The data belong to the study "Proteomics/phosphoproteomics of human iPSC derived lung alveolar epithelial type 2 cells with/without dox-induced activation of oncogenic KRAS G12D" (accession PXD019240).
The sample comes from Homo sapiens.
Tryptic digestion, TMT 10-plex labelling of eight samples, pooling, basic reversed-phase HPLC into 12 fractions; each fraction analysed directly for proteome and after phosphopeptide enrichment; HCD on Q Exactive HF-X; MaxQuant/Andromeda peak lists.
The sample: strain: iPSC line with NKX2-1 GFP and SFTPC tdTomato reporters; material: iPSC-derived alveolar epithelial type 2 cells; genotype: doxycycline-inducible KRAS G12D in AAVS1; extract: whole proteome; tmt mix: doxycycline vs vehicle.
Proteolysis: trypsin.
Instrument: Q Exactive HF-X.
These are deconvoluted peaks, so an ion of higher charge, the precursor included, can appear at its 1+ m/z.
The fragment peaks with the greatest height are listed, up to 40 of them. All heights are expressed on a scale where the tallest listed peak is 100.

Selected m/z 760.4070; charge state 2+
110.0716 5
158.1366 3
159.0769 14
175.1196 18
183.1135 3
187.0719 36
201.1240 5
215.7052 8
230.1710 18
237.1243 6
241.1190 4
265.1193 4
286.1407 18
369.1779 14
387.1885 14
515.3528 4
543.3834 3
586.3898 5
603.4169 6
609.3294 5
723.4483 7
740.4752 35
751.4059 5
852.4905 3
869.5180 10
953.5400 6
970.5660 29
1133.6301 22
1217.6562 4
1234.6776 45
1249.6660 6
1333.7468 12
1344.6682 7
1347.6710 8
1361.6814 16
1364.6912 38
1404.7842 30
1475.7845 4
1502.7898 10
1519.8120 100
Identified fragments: 175.1196 -> y1 +R, 603.4169 -> y3 +AK[+229.1629], 740.4752 -> y4 +H, 869.5180 -> y5 +E, 970.5660 -> y6 +T, 1133.6301 -> y7 +Y, 1234.6776 -> y8 +T, 1333.7468 -> y9 +V, 1404.7842 -> y10 +A, 187.0719 -> b2 +DA, 286.1407 -> b3 +V, 387.1885 -> b4 +T, 515.3528 -> y2-NH3, 586.3898 -> y3-NH3, 723.4483 -> y4-NH3, 852.4905 -> y5-NH3, 953.5400 -> y6-NH3, 1217.6562 -> y8-NH3, 609.3294 -> y8-NH3^2, 369.1779 -> b4-H2O, 159.0769 -> a2, 751.4059 -> p-H2O^2, 1519.8120 -> p, 183.1135 -> VT-H2O internal, 201.1240 -> VT internal, 237.1243 -> TY-CO internal, 265.1193 -> TY internal, 110.0716 -> imm. H, 230.1710 -> cleaved tag
Call: DAVTYTEHAK[+229.1629]R, probability 99%
Precursor error: +0.1 ppm